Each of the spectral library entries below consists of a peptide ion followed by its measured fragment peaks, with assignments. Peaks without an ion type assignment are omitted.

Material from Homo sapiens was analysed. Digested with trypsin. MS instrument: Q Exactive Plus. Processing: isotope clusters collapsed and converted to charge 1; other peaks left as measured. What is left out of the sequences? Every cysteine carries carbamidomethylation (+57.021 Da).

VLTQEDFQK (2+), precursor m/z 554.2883
101.071;2 (immonium Q) / 120.081;2 (immonium F) / 129.102;12 (y(1)-H2O) / 130.087;2 (y(1)-NH3) / 147.113;9 (y(1)) / 185.165;76 (a(2)) / 213.160;33 (b(2)) / 230.114;3 (TQ internal) / 258.109;7 (QE internal) / 258.145;3 (y(2)-NH3)
314.207;1 (b(3)) / 422.239;7 (y(3)) / 439.203;2 (y(7)-H2O++) / 439.693;2 (y(7)-NH3++) / 448.210;9 (y(7)++) / 474.184;1 (TQED internal) / 495.749;10 (y(8)-H2O++) / 537.266;6 (y(4)) / 666.310;13 (y(5)) / 794.367;13 (y(6))
895.414;100 (y(7))
Posterior probability: 99%

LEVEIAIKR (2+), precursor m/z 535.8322
102.055;4 (immonium E) / 175.118;11 (y(1)) / 201.122;5 (EV-CO internal) / 215.138;33 (a(2)) / 229.118;7 (EV internal) / 243.133;53 (b(2)) / 300.713;3 (y(5)++) / 303.213;4 (y(2)) / 342.202;9 (b(3)) / 356.227;2 (y(6)-H2O++)
416.296;5 (y(3)) / 471.243;7 (b(4)) / 487.334;21 (y(4)) / 600.417;26 (y(5)) / 729.459;43 (y(6)) / 828.527;100 (y(7)) / 939.562;8 (y(8)-H2O) / 957.570;25 (y(8)) / 1070.653;78 (precursor)
Posterior probability: 99%

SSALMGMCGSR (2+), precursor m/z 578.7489
157.061;8 (b(2)-H2O) / 175.119;6 (y(1)) / 228.098;36 (b(3)-H2O) / 246.109;41 (b(3)) / 359.192;22 (b(4)) / 610.244;9 (y(5)) / 667.264;100 (y(6)) / 798.304;83 (y(7)) / 982.434;8 (y(9))
Posterior probability: 99%

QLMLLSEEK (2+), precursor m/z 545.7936
101.071;7 (a(1)) / 102.055;9 (immonium E) / 104.053;42 (immonium M) / 129.102;32 (y(1)-H2O) / 130.086;10 (y(1)-NH3) / 147.113;20 (y(1)) / 214.155;50 (a(2)) / 217.082;3 (SE internal) / 217.137;13 (LM-CO internal) / 224.139;28 (b(2)-H2O)
225.123;5 (b(2)-NH3) / 242.149;25 (b(2)) / 245.131;7 (LM internal) / 258.144;27 (y(2)-H2O) / 276.155;33 (y(2)) / 355.178;11 (b(3)-H2O) / 356.163;54 (b(3)-NH3) / 373.189;6 (b(3)) / 387.187;8 (y(3)-H2O) / 405.197;8 (y(3))
468.263;9 (b(4)-H2O) / 469.249;18 (b(4)-NH3) / 492.230;83 (y(4)) / 581.351;3 (b(5)-H2O) / 605.314;99 (y(5)) / 718.397;84 (y(6)) / 797.425;13 (b(7)-H2O) / 849.438;100 (y(7)) / 926.466;11 (b(8)-H2O) / 962.517;6 (y(8))
Posterior probability: 99%

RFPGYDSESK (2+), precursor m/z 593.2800
102.055;9 (immonium E) / 129.102;41 (y(1)-H2O) / 130.086;17 (y(1)-NH3) / 147.113;35 (y(1)) / 216.134;20 (y(2)-H2O) / 234.145;86 (y(2)) / 304.177;12 (b(2)) / 450.219;35 (y(4)) / 584.275;34 (precursor-H2O++) / 621.315;9 (b(5))
736.342;62 (b(6)) / 823.375;12 (b(7)) / 882.389;14 (y(8)) / 924.418;17 (a(8)) / 952.415;100 (b(8)) / 1011.445;8 (y(9)-H2O) / 1039.448;36 (b(9))
Posterior probability: 99%

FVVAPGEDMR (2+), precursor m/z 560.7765
120.081;38 (immonium F) / 171.113;1 (VA internal) / 175.118;6 (y(1)) / 219.149;53 (a(2)) / 247.144;40 (b(2)) / 306.158;15 (y(2)) / 346.211;18 (b(3)) / 388.171;2 (y(7)++) / 399.151;3 (PGED internal) / 417.247;2 (b(4))
607.244;6 (y(5)) / 704.302;100 (y(6)) / 775.339;30 (y(7)) / 874.407;61 (y(8))
Posterior probability: 99%